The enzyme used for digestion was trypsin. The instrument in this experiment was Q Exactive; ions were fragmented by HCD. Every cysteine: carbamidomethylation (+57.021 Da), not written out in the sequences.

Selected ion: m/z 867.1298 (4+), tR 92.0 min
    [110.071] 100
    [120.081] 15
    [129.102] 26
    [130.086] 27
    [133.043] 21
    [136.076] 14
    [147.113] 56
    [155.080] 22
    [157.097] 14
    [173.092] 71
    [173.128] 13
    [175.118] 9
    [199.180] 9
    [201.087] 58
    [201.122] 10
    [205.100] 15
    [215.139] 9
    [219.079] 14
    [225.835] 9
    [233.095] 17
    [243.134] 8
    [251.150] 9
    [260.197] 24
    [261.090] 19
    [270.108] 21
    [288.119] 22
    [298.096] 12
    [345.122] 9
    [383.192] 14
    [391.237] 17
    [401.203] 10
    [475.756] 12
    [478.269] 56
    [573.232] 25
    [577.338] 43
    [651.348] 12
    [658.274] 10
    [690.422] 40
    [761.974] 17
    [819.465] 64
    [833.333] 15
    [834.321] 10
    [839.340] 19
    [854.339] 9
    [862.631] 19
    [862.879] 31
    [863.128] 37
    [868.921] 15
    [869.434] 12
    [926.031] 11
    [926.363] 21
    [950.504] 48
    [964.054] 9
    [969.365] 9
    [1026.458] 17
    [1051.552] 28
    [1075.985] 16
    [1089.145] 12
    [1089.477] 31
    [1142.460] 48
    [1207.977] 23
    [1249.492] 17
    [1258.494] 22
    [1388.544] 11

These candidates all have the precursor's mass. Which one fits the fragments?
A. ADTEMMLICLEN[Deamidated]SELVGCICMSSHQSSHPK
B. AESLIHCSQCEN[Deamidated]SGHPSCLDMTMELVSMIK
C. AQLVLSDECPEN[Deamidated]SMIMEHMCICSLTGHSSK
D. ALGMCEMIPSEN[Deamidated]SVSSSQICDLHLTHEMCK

B

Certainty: 0.85
Ions assigned:
110.071,immonium H
173.092,a2
819.465,y7
201.087,b2
147.113,y1
478.269,y4
1142.460,b20^2+
950.504,y8
577.338,y5
690.422,y6
863.128,precursor-NH3^4+ 13C
1089.477,y28^3+ 13C
862.879,precursor-NH3^4+
1051.552,y9
130.086,y1-NH3
129.102,y1-H2O
573.232,int(PSCLD)
260.197,y2
1207.977,b21^2+
288.119,b3
1258.494,b22^2+
133.043,immonium C(cam)
270.108,b3-H2O
926.363,b24^3+ 13C
261.090,int(ME)
862.631,precursor-H2O^4+
839.340,b22^3+
761.974,b20^3+
1026.458,b9
233.095,int(MT)
1249.492,b22-H2O^2+
391.237,y3
1075.985,y19^2+
205.100,int(MT-CO)
383.192,b4-H2O
219.079,int(SM)
173.128,int(SL-CO)
1089.145,y28^3+
475.756,y8^2+
651.348,b6
298.096,int(HC)
1388.544,b24^2+
926.031,b24^3+
658.274,b11^2+
201.122,int(SL)
401.203,b4
215.139,int(EL-CO)
251.150,int(IH)
345.122,int(PSC)
243.134,int(EL)